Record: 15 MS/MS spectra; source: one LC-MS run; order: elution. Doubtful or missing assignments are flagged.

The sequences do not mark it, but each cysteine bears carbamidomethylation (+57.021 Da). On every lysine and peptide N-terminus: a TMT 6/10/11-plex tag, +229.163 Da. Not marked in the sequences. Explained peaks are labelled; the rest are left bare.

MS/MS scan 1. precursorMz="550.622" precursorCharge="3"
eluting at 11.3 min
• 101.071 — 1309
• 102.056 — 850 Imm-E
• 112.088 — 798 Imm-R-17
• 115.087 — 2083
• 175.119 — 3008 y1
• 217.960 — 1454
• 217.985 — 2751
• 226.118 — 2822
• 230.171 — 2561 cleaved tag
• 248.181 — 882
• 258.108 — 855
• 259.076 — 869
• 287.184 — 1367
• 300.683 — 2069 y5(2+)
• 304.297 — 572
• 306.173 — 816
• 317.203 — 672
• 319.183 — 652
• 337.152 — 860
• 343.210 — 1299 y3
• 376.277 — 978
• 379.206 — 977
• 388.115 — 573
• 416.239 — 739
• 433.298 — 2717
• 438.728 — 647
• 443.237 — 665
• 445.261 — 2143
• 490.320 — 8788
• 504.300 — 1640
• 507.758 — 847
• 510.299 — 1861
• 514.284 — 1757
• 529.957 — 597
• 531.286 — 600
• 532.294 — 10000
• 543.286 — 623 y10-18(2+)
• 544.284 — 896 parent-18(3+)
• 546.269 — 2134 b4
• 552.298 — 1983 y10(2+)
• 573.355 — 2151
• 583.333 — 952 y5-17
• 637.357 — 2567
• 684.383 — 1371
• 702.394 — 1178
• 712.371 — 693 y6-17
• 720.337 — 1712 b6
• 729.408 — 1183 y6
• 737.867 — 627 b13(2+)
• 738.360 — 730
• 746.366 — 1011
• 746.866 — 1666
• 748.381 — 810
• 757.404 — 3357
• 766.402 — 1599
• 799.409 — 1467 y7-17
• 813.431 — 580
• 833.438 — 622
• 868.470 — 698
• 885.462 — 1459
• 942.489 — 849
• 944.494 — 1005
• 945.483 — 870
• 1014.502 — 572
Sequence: GGSDSSLSETRPAR picked at isotope +1 (prob. 0.85)
Mods: only the fixed ones; Calculated mass: 1647.8379 Da; Bonds covered: 6 of 13; Observed mass: 1648.844 Da (M+1 peak)

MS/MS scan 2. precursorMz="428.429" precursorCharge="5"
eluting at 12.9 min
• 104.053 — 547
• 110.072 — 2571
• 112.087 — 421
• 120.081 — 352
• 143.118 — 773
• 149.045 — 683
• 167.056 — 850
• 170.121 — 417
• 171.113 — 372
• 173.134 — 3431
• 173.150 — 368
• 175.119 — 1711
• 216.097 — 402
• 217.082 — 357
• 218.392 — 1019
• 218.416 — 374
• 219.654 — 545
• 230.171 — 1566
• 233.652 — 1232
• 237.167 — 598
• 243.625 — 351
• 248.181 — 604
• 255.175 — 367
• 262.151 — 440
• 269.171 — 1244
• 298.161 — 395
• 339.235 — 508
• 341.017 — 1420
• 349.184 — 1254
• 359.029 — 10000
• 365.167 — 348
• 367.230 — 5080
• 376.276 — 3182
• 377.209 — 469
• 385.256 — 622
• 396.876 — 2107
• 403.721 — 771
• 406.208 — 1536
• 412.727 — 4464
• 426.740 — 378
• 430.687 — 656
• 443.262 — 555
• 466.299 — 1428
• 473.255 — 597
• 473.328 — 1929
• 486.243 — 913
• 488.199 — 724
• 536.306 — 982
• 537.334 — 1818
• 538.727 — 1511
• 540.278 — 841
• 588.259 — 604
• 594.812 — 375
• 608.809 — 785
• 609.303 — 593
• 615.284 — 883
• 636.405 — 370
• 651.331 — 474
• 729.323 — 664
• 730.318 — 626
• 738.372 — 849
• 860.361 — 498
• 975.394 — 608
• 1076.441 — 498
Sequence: unidentified
Observed mass: 2137.109 Da

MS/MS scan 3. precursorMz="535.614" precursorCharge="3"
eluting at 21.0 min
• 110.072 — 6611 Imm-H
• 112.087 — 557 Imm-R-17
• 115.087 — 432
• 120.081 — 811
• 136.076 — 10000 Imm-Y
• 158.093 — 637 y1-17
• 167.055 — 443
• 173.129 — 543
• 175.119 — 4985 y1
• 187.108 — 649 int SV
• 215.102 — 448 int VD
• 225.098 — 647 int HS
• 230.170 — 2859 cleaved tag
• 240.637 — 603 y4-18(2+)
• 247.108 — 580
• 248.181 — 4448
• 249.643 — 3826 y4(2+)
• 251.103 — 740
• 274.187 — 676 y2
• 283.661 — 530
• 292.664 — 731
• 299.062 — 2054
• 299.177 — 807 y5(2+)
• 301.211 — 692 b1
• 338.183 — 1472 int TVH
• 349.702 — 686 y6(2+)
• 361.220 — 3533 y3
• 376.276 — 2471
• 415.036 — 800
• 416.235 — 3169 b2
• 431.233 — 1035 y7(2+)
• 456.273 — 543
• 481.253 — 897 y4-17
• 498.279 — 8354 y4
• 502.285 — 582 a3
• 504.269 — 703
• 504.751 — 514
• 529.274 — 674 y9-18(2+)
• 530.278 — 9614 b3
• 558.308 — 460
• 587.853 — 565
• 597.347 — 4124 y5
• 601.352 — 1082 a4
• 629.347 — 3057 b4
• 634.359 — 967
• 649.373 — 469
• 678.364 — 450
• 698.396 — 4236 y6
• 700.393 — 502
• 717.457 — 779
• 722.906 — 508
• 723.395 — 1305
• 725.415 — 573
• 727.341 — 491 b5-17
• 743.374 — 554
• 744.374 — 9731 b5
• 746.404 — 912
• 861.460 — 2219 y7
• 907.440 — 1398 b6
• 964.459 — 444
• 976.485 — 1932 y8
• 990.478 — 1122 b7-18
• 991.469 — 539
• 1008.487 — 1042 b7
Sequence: AN(deam)NVDYTVHSVR (prob. 0.98)
Mods: deamidation on N2; Calculated mass: 1603.8157 Da; Bonds covered: 11 of 11; Organism: Rattus norvegicus; Observed mass: 1603.820 Da

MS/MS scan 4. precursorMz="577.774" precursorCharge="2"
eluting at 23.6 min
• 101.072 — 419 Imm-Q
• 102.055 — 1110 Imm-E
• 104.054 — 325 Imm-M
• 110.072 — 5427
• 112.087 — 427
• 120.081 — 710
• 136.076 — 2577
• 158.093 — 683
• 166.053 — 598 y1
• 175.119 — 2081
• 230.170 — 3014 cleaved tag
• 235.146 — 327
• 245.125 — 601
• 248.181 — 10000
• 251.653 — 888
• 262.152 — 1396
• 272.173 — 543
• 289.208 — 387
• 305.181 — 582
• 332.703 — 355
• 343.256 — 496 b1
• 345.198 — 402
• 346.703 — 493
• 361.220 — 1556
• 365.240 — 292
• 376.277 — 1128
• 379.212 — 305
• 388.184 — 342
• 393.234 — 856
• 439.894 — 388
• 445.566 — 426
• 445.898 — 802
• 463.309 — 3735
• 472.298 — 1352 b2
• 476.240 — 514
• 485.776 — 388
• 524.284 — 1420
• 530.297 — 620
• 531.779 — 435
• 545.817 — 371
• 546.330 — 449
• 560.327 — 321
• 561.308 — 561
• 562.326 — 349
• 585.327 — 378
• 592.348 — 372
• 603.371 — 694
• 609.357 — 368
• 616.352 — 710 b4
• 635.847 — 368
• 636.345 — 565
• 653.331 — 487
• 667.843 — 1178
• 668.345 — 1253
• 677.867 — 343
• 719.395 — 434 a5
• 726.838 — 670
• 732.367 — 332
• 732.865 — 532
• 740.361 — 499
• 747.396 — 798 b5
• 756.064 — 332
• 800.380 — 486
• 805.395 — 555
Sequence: LESGMQNM(ox) (prob. 0.60)
Observed mass: 1153.533 Da

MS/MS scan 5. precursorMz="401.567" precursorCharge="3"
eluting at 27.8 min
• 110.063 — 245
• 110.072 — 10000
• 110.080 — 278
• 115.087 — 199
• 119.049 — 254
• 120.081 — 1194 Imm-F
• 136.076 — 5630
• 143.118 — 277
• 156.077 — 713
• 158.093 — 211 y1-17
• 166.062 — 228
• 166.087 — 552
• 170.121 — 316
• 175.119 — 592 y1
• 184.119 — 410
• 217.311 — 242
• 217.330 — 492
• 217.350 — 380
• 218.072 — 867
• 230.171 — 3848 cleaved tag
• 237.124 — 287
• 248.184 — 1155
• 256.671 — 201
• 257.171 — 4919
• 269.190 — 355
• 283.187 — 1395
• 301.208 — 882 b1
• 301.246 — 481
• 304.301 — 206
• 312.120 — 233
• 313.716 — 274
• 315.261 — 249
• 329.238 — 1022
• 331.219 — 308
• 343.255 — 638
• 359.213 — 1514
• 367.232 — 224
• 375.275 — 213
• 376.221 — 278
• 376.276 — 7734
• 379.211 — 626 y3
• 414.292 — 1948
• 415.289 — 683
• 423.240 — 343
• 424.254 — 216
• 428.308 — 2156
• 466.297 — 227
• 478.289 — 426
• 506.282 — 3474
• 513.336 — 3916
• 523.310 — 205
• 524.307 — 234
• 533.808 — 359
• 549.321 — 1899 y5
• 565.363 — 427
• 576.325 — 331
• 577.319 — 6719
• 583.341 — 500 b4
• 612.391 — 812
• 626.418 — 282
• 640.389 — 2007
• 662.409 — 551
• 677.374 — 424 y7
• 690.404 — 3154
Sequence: APQGAGLGFR (prob. 0.60)
Observed mass: 1201.679 Da

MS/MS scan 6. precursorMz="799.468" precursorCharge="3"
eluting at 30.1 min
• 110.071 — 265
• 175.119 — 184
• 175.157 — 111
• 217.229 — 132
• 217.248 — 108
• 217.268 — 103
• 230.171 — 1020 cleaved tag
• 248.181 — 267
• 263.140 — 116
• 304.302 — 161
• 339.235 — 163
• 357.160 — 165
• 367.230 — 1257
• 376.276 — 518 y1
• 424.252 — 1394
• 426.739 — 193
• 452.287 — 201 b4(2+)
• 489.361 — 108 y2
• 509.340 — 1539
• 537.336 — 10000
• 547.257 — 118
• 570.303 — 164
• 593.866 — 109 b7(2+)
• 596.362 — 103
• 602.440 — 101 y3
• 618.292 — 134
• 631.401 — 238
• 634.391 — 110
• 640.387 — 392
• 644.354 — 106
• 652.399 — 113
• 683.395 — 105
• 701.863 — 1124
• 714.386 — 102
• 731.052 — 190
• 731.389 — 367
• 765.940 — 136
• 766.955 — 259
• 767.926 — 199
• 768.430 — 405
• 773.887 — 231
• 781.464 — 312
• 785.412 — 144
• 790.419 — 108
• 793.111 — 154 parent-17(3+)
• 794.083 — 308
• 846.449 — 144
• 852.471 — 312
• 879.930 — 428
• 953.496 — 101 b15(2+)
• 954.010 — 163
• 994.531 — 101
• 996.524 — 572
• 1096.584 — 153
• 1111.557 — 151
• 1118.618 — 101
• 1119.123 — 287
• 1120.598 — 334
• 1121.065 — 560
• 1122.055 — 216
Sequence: TNTKPSVGSGSCSALIK picked at isotope +2 (prob. 0.60)
Observed mass: 2395.382 Da (M+2 peak)

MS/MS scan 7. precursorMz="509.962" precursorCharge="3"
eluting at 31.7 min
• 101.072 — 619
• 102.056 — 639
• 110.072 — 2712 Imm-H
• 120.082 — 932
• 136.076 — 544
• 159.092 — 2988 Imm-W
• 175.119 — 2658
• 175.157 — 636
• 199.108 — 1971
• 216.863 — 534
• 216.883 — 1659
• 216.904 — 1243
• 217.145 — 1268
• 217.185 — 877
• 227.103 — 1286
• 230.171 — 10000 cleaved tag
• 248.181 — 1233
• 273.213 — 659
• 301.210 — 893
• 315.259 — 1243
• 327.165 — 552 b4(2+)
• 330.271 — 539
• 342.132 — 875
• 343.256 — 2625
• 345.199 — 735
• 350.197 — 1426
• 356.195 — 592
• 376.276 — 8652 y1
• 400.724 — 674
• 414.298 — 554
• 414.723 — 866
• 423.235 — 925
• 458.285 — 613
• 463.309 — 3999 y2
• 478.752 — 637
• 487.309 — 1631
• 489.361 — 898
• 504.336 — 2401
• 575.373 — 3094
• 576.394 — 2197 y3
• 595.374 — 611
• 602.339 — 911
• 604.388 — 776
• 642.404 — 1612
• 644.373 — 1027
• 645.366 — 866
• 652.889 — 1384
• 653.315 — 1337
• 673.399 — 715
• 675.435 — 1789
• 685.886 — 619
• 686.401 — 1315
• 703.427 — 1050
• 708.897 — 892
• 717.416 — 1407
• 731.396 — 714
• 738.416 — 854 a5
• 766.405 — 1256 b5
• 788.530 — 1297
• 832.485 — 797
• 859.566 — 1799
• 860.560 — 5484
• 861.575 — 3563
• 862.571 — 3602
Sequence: HNN(deam)GIWISK (prob. 0.75); else HN(deam)NGIWISK (prob. 0.20)
Organism: Rattus norvegicus; Observed mass: 1526.864 Da

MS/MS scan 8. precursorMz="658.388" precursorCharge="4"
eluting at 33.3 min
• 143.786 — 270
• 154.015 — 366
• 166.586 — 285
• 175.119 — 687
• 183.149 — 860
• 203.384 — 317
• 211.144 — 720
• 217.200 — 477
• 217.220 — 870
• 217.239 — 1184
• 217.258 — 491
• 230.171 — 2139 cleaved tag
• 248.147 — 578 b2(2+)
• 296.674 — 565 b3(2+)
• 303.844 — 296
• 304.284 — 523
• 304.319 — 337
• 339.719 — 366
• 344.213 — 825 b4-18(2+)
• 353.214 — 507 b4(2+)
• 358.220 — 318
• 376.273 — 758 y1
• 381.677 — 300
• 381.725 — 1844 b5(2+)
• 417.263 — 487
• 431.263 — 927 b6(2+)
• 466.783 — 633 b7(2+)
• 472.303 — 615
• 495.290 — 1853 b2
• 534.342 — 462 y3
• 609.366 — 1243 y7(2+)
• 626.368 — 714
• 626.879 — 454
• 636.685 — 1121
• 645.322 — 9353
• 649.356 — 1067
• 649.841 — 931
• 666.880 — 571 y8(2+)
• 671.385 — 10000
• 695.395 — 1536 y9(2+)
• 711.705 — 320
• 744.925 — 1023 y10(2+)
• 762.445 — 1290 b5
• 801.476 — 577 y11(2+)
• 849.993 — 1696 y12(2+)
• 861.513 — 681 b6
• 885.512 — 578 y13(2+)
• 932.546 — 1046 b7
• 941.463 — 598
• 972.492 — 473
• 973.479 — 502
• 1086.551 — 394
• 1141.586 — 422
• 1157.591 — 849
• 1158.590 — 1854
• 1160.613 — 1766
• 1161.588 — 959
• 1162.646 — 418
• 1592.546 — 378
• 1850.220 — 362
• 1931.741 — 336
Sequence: HQPLGVAPLVGN(deam)NKPDASK (prob. 0.95); else HQPLGVAPLVGNN(deam)KPDASK (prob. 0.05)
Mods: deamidation on N12; Calculated mass: 2629.5160 Da; Bonds covered: 13 of 18; Observed mass: 2629.523 Da

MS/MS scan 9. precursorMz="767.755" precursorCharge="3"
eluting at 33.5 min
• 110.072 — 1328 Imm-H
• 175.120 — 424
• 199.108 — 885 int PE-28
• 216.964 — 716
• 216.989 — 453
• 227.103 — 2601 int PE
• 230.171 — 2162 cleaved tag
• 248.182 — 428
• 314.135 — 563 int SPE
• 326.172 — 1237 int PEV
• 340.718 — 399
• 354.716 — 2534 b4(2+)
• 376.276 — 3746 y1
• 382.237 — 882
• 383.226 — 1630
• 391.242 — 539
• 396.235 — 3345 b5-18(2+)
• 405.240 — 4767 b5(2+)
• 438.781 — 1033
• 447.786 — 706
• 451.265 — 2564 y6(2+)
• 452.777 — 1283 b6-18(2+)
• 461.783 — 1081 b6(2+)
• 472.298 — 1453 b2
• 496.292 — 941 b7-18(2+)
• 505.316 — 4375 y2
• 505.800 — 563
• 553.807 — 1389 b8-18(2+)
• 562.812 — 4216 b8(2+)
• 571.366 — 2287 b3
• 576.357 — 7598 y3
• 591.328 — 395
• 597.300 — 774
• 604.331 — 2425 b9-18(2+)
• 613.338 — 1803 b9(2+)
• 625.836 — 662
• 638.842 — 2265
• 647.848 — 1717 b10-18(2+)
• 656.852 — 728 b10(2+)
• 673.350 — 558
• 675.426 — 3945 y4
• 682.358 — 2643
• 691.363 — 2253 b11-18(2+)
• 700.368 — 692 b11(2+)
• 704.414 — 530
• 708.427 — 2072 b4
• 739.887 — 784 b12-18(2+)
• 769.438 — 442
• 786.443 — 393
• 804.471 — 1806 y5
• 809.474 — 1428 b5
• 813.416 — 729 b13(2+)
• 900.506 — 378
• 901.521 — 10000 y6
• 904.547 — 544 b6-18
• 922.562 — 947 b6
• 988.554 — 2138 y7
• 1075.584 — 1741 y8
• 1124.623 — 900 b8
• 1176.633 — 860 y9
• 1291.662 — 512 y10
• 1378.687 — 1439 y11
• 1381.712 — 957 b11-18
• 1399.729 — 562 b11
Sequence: LEVHTISDTSSPEVAEK picked at isotope +1 (prob. 0.99)
Mods: only the fixed ones; Calculated mass: 2299.2313 Da; Bonds covered: 15 of 16; Organism: Rattus norvegicus; Observed mass: 2300.243 Da (M+1 peak)

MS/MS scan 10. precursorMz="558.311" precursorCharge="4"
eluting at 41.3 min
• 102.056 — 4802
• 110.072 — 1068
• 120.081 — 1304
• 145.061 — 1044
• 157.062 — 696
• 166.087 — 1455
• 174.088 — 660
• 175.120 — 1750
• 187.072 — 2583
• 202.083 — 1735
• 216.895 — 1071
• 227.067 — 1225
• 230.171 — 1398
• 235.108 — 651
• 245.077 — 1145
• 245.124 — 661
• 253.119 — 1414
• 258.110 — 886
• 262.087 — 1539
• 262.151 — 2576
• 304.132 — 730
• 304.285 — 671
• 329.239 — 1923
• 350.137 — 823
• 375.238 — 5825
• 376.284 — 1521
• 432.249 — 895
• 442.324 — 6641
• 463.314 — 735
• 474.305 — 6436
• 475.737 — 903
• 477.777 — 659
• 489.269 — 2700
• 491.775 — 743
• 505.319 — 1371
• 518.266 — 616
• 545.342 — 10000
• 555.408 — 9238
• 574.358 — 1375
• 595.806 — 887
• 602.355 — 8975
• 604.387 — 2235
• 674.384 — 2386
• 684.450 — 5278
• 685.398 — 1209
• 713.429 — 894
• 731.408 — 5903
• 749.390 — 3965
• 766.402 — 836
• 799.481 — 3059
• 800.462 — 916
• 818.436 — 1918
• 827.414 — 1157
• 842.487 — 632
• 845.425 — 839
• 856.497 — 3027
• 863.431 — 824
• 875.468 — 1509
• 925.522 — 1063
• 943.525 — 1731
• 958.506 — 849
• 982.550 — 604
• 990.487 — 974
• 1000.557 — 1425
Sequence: no peptide assigned
Observed mass: 2229.215 Da

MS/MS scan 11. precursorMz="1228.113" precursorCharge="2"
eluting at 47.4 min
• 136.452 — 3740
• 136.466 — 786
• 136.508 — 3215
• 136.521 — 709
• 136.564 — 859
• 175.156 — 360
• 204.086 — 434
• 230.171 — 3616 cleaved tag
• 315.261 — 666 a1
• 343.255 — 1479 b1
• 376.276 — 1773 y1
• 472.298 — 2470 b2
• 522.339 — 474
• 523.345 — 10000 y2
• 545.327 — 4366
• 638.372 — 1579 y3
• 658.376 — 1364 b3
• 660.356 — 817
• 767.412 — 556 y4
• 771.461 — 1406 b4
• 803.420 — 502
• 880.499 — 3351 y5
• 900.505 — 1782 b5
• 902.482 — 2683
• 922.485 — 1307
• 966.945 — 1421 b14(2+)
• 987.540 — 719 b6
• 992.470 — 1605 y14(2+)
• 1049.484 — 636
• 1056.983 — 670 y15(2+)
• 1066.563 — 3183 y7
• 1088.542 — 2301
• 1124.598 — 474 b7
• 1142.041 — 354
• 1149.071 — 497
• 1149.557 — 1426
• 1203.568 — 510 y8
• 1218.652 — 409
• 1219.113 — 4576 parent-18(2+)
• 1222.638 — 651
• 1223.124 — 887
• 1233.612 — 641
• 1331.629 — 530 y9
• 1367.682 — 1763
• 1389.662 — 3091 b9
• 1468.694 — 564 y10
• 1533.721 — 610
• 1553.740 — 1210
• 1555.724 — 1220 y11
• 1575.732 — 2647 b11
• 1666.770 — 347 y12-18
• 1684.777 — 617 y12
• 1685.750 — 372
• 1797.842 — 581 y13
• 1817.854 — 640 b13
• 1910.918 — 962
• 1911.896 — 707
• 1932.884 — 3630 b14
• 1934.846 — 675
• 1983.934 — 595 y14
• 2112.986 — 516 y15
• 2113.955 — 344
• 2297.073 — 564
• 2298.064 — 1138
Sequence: IEWLESHQDADIEDFK, carrying a sodium ion in place of a proton (+21.982 Da) at an undetermined site (prob. 0.90)
Organism: Rattus norvegicus; Observed mass: 2454.211 Da

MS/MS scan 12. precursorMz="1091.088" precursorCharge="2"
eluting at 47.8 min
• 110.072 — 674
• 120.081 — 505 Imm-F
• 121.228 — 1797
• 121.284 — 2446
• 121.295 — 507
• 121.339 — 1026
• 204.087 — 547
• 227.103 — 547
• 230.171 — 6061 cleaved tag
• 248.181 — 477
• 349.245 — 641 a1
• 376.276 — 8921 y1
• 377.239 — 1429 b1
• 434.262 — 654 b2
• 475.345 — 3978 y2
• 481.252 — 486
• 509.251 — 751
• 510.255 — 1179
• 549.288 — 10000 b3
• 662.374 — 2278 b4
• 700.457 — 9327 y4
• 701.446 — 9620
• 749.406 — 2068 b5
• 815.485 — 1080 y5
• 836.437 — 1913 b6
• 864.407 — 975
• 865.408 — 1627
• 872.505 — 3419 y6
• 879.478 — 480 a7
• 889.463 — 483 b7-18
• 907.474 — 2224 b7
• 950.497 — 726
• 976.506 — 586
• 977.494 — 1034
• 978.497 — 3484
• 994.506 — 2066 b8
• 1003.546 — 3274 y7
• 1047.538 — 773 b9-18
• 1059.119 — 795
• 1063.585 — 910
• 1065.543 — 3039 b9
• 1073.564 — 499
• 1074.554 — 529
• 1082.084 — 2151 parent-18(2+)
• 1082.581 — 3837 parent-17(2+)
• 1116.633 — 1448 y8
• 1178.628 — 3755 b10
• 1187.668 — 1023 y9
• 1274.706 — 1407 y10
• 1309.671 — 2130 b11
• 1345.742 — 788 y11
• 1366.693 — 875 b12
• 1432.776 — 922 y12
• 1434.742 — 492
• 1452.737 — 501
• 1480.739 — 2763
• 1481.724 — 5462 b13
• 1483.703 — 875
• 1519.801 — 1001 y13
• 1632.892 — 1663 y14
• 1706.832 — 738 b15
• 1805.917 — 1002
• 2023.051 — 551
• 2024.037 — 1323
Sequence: FGDLSSASAIMGN(deam)PQVK (prob. 0.80); else FGDLSSASAIMGNPQ(deam)VK (prob. 0.15)
Organism: Rattus norvegicus; Observed mass: 2180.161 Da

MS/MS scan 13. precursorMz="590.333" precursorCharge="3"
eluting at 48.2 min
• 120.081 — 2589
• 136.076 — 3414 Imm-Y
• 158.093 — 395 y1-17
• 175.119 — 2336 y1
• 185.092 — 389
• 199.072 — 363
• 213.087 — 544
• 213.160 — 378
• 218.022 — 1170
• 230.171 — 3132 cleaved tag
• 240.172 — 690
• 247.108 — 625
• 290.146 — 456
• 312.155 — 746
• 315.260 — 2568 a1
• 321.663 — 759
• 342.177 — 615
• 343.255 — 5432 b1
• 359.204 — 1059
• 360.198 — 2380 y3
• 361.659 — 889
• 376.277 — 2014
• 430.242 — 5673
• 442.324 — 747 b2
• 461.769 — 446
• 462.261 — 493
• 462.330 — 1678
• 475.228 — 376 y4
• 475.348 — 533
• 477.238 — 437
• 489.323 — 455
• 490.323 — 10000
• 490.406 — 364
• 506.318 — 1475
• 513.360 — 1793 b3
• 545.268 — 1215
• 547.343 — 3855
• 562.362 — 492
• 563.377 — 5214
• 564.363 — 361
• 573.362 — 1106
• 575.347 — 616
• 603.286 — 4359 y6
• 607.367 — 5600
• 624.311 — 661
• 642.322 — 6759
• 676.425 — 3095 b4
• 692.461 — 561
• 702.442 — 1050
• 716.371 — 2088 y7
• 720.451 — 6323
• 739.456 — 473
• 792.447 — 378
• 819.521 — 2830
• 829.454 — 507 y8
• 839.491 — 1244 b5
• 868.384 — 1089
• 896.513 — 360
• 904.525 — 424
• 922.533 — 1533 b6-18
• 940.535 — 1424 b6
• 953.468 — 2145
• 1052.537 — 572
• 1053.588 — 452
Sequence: LVAYYTLIGAN(deam)GQR (prob. 0.98)
Mods: deamidation on N11; Calculated mass: 1767.9722 Da; Bonds covered: 11 of 13; Organism: Rattus norvegicus; Observed mass: 1767.977 Da

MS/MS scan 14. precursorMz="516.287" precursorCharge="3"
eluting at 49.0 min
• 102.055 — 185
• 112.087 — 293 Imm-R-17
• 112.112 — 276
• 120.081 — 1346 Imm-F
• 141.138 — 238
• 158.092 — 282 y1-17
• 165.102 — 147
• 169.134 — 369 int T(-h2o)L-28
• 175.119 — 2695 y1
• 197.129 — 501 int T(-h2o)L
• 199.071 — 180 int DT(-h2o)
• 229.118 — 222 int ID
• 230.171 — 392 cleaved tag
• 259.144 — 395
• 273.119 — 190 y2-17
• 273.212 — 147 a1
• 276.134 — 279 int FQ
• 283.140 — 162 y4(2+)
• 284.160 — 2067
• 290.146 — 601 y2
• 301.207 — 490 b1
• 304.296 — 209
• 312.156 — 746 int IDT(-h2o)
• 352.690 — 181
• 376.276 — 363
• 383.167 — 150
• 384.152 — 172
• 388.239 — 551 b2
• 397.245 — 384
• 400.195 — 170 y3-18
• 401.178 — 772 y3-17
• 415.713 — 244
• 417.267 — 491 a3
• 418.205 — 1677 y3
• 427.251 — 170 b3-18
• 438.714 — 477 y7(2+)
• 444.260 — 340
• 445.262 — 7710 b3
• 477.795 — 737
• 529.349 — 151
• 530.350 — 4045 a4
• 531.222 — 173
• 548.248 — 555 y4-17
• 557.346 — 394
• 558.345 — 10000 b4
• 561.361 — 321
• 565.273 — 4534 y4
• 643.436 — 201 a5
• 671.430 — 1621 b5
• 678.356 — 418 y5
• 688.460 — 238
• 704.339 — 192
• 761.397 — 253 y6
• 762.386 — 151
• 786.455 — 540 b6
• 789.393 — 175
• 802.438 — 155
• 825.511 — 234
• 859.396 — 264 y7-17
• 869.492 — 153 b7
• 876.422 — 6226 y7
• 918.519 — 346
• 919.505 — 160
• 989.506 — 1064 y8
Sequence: ASGIIDT(-h2o)LFQDR (prob. 0.90)
Mods: dehydration on T7; Calculated mass: 1545.8354 Da; Bonds covered: 11 of 11; Observed mass: 1545.839 Da

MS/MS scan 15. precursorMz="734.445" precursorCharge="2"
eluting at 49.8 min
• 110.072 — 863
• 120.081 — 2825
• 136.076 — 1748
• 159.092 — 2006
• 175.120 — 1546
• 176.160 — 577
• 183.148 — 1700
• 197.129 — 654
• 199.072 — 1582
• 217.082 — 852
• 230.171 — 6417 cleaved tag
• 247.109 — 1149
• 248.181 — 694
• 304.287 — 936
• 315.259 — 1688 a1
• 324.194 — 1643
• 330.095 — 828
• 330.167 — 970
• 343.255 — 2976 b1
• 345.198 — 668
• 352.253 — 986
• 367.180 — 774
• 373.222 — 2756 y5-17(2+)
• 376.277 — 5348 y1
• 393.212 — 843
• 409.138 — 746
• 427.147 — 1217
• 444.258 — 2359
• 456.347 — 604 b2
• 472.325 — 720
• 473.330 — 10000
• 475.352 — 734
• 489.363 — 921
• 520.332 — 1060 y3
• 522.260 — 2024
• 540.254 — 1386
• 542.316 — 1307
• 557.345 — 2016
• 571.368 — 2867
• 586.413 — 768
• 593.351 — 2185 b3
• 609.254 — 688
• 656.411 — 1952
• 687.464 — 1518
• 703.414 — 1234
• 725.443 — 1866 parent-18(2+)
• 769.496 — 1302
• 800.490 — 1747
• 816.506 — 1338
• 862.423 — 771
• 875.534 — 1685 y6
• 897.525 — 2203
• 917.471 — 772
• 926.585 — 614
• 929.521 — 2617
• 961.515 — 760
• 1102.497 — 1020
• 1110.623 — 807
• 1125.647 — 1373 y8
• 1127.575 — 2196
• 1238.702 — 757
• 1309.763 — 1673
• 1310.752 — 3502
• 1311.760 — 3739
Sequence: ILDLIESGK and a sodium ion in place of a proton (+21.982 Da), position not fixed by the fragments (prob. 0.90)
Observed mass: 1466.875 Da

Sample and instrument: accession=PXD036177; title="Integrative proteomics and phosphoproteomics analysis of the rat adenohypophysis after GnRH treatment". Species sampled: Rattus norvegicus. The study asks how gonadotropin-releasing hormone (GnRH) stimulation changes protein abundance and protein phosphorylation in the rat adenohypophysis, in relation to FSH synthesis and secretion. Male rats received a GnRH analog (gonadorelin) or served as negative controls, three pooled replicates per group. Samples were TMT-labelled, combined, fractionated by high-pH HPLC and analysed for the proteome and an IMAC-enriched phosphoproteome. Recorded for this sample: material: adenohypophysis; multiplexed conditions: negative control and GnRH (gonadorelin) treated. The proteins underwent trypsin digestion. MS instrument: Q Exactive HF | fragmentation: HCD.